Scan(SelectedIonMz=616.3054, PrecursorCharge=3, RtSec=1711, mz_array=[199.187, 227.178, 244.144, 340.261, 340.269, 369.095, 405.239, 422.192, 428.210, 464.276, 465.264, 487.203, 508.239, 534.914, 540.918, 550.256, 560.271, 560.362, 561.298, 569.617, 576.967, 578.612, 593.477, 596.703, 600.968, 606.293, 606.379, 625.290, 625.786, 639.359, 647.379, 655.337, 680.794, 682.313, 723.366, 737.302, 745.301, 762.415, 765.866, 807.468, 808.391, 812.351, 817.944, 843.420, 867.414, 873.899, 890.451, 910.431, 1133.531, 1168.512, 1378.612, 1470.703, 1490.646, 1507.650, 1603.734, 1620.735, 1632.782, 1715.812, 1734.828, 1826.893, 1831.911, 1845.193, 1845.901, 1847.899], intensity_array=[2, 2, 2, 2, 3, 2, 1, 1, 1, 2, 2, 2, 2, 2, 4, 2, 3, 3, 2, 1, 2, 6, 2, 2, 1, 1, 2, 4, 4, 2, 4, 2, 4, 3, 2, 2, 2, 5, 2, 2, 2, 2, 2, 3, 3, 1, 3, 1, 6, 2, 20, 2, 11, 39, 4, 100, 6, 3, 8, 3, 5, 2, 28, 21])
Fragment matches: y5 (560.36), y6 +S (647.38), y7 +D (762.42), y11++ (625.29), y12 +E (1378.61), y13 +E (1507.65), y14 +L (1620.74), y14+++ (540.92), y15++ +L (867.41), y15+++ (578.61), b2 +LL (227.18), b3 +L (340.26), y12-H2O++ (680.79), y13-NH3 (1490.65), y14-NH3 (1603.73), y15-H2O (1715.81), LEED internal (487.20), y11++ 13C (625.79)
Matches:
* LLLEEDENEDSGSIKR (99%)
Modifications: none
Elemental formula: C76H127N21O32
Precursor error: -0.7 ppm
Share of listed intensity explained: 59%
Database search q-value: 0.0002
From protein: DnaJ heat shock protein family (Hsp40) member C13 (DNAJC13, A0AAA9SZH0)
Protein positions: 893-908
Organism: Bos taurus
Order not fixed by the main ion series: D6-E9, G12-R16

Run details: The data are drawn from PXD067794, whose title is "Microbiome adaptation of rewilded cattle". The biological material was derived from Bos taurus. Recorded for this sample: material: feces; setting: rewilded free-ranging herd, forest and coastal foraging; extract: microbial cell protein, in-gel tryptic digest. Digestion protease: trypsin. These spectra were measured on timsTOF Pro.